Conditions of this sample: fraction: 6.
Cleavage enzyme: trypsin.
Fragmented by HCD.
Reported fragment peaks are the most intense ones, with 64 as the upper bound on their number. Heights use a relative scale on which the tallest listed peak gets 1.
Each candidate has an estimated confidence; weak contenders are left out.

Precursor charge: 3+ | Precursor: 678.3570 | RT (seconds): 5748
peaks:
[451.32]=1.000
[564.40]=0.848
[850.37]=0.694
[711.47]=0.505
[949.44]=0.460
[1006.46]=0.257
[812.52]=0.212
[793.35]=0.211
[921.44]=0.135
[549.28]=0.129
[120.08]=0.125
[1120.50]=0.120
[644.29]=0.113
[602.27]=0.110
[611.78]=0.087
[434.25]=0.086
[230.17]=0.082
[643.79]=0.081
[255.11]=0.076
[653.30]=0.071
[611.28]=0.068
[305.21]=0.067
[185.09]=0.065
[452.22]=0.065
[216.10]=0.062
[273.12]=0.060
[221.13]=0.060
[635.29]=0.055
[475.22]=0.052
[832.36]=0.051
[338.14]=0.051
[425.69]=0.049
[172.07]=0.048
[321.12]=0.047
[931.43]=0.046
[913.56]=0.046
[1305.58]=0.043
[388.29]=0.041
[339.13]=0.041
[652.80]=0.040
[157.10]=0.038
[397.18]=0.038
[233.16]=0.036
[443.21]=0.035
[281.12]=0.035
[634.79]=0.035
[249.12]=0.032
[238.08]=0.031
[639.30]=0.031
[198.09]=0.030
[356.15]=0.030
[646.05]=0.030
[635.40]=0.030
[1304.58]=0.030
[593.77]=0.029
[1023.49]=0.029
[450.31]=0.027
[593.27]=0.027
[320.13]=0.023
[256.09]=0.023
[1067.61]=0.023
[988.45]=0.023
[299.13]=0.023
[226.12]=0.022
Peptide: (tmtpro)-EDEDGVGNTTFLK(tmtpro)
Conf.: almost certain
Modified residues: a TMTpro tag on the N-terminus and a TMTpro tag on K13; Formula: C76[13C]14H143N17[15N]4O31; Calculated monoisotopic mass: 2032.0610 Da; Precursor error: -5.8 ppm; Intensity explained: 77%; Bonds covered: 11 of 12; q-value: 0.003; Neutral mass: 2032.049 Da
Peak labels: 451.32 [y1], 564.40 [y2], 711.47 [y3], 812.52 [y4], 913.56 [y5], 434.25 [b1], 549.28 [b2], 793.35 [b4], 850.37 [b5], 949.44 [b6], 1006.46 [b7], 1120.50 [b8], 1067.61 [y7-17], 832.36 [b5-18], 931.43 [b6-18], 988.45 [b7-18], 1304.58 [b10-18], 921.44 [a6], 157.10 [internal GV], 172.07 [internal GN], 198.09 [internal NT-18], 216.10 [internal NT], 221.13 [internal TF-28], 249.12 [internal TF], 255.11 [internal GNT-18], 273.12 [internal GNT], 120.08 [Imm-F], 305.21 [tag ion], 1305.58 [b10-18 iso1]